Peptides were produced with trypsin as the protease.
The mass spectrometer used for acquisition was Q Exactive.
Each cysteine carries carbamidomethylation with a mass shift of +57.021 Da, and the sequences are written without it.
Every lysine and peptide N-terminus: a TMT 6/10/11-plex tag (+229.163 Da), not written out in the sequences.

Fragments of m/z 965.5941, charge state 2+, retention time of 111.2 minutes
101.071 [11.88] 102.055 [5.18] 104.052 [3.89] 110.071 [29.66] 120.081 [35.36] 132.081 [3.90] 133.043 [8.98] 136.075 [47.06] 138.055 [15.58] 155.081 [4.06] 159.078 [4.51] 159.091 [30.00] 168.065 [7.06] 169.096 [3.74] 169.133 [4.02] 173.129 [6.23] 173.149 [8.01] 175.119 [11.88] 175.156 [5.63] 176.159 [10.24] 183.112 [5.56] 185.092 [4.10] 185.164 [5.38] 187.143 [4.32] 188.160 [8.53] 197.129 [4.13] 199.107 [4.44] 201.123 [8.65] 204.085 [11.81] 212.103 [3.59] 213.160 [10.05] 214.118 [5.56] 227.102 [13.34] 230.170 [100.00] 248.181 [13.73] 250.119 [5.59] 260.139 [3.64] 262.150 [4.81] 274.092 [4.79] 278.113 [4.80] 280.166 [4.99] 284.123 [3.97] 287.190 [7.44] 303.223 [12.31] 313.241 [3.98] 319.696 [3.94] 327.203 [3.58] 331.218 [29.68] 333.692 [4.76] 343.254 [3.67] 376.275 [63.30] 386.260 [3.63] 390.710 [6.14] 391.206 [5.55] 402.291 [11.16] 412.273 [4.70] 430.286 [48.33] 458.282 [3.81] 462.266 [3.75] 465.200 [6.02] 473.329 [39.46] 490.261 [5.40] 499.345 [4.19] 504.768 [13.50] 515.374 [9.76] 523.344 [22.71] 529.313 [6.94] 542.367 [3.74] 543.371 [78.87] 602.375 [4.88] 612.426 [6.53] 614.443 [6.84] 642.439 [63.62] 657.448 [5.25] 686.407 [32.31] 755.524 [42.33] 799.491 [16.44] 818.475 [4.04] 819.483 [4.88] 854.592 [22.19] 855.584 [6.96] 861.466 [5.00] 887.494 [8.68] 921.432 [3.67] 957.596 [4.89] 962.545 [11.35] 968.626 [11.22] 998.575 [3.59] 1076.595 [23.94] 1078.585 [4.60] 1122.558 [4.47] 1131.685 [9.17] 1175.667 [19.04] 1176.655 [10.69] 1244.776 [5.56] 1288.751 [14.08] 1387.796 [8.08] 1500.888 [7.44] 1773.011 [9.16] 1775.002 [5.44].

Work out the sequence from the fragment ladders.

The neutral mass is 1929.174 Da for the 2+ precursor at m/z 965.5941.

y series, C-terminal residue first, counted from water plus a proton (19.018):
y1 376.275: +357.257 = K(+229.16)
y2 523.344: +147.069 = F
y3 686.407: +163.063 = Y
y4 799.491: +113.084 = L/I
y6 1076.595: +277.104 = possibly N + Y
y7 1175.667: +99.072 = V
y8 1288.751: +113.084 = L/I
MH+ exceeds the last y ion by 641.43, corresponding to a gap that this step does not resolve

The b ladder begins at 1.007 (a proton) and is read from the N-terminus:
b1 331.218: +330.211 = T with the terminal +229.16
b2 430.286: +99.068 = V
b3 543.371: +113.085 = L/I
b4 642.439: +99.068 = V
b5 755.524: +113.085 = L/I
b6 854.592: +99.068 = V
b7 968.626: +114.034 = N
b9 1244.776: +276.150 = possibly L/I + Y
Step from the final b ion to the whole peptide (MH+ - H2O): 667.39 = a gap that this step does not resolve

Between the cleavages of b 968.626 and y 799.491, by the precursor mass: 163.07 = Y

The matched peptide reads TVLVLVNYIYFK and has a calculated mass of 1929.175 Da. The mass differences alone cannot distinguish L from I.

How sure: 99%
What each peak is: 376.275 is y1 +K | 523.344 is y2 +F | 686.407 is y3 +Y | 799.491 is y4 +I | 1076.595 is y6 +NY | 1175.667 is y7 +V | 1288.751 is y8 +L | 331.218 is b1 +T | 430.286 is b2 +V | 543.371 is b3 +L | 642.439 is b4 +V | 755.524 is b5 +L | 854.592 is b6 +V | 968.626 is b7 +N | 1244.776 is b9 +YI | 412.273 is b2-18 | 303.223 is a1 | 402.291 is a2 | 515.374 is a3 | 614.443 is a4 | 185.164 is int(VL-28) | 213.160 is int(VL) | 214.118 is int(VN) | 250.119 is int(NY-28) | 278.113 is int(NY) | 327.203 is int(LVN) | 120.081 is immonium F | 136.075 is immonium Y | 230.170 is whole tag